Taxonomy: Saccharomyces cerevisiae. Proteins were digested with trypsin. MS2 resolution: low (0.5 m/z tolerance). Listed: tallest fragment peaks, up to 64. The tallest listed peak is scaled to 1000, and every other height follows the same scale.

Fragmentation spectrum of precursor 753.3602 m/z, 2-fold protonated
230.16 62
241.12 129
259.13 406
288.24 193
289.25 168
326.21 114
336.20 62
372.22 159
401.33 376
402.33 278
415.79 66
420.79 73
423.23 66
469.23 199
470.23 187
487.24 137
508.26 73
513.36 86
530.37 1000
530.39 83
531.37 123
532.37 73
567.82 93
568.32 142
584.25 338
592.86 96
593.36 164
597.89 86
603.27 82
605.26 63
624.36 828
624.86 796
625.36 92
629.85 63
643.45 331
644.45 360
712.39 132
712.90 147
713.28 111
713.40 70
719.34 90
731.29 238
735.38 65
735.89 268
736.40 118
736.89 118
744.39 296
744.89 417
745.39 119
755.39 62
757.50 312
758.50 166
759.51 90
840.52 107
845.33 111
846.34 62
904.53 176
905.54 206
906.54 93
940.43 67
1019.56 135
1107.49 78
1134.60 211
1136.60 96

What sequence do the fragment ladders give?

With m/z 753.3602 and charge 2+, the precursor has a neutral mass of 1504.706 Da.

y ladder, read from the C-terminal end, beginning with water plus a proton (19.018):
y2 288.24: +269.22 = a gap (could be L/I + R, in either order)
y3 401.33: +113.09 = L/I
y4 530.37: +129.04 = E
y5 643.45: +113.08 = L/I
y6 757.50: +114.05 = N
y7 904.53: +147.03 = a gap consistent with F, or M(+15.99)
y8 1019.56: +115.03 = D
y9 1134.60: +115.04 = D
How far from the last y ion to MH+? 371.11 = a stretch of undetermined residues

b fragments, read from the N-terminus, starting with one proton (1.007):
b2 259.13: +258.12 = a gap consistent with E + E
b3 372.22: +113.09 = L/I
b4 487.24: +115.02 = D

Result: <gap 258.12>LDD<gap 147.03>NLEL<gap 269.22>, incomplete where a mass is shown. Read L as L or I.

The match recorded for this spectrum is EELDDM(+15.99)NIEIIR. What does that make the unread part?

258.12 = EE (calculated 258.085)
147.03 = M(+15.99) (calculated 147.035)
269.22 = IR (calculated 269.185)
The peptide's calculated mass is 1504.708 Da.

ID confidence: 0.99
Peak identities: b2-H2O (241.12), b2 (259.13), y2 (288.24), b3 (372.22), y3 (401.33), b4-H2O (469.23), b4 (487.24), y4-NH3 (513.36), y4 (530.37), y9²⁺ (567.82), b5-H2O (584.25), y10²⁺ (624.36), y5 (643.45), b6-H2O (731.29), precursor-H2O²⁺ (744.39), y6 (757.50), y6 iso1 (758.50), b7-H2O (845.33), y7 (904.53), y8 (1019.56), y9 (1134.60)